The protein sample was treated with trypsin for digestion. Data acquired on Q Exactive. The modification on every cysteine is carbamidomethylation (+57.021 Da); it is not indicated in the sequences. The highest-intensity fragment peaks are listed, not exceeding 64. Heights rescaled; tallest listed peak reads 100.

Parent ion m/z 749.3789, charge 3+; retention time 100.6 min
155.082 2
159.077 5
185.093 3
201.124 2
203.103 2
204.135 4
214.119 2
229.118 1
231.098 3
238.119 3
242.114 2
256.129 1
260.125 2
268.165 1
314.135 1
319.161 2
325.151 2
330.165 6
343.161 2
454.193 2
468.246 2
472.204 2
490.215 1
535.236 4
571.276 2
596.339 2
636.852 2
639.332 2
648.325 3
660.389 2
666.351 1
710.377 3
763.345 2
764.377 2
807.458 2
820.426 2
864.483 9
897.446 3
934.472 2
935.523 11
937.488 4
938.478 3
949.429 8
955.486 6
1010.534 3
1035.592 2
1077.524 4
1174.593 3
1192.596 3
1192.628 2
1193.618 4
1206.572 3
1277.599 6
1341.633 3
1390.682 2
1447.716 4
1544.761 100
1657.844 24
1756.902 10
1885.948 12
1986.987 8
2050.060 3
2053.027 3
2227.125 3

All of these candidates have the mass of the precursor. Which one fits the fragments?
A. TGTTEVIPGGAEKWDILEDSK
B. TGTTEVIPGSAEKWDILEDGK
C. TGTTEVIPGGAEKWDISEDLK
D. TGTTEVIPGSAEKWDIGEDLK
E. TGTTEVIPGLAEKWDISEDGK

Choice E (TGTTEVIPGLAEKWDISEDGK).

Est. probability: 0.99
Peaks accounted for: 155.08 internal PG, 159.08 b2+, 185.09 internal TT-H2O, 203.10 internal TT, 204.14 y2+, 229.12 internal EV, 231.10 internal TE, 242.11 b3-H2O+, 260.13 b3+, 268.17 internal IPG, 319.16 y3+, 330.17 internal TEV, 343.16 b4-H2O+, 468.25 internal PGLAE, 472.20 b5-H2O+, 490.22 b5+, 535.24 y5+, 571.28 b6-H2O+, 596.34 internal PGLAEK, 648.33 y6+, 763.35 y7+, 764.38 y14-NH3++, 820.43 y15-H2O++, 934.47 y17-H2O++, 949.43 y8+, 955.49 b18-H2O++, 1077.52 y9+, 1206.57 y10+, 1277.60 y11+, 1390.68 y12+, 1447.72 y13+, 1544.76 y14+, 1657.84 y15+, 1756.90 y16+, 1885.95 y17+, 1986.99 y18+
Further peaks fit a co-eluting peptide: SLTSHLASGTPGTVAGFSLALEK (3+, m/z 748.74): 201.12 b2+, 660.39 y6+, 807.46 y7+, 864.48 y8+, 935.52 y9+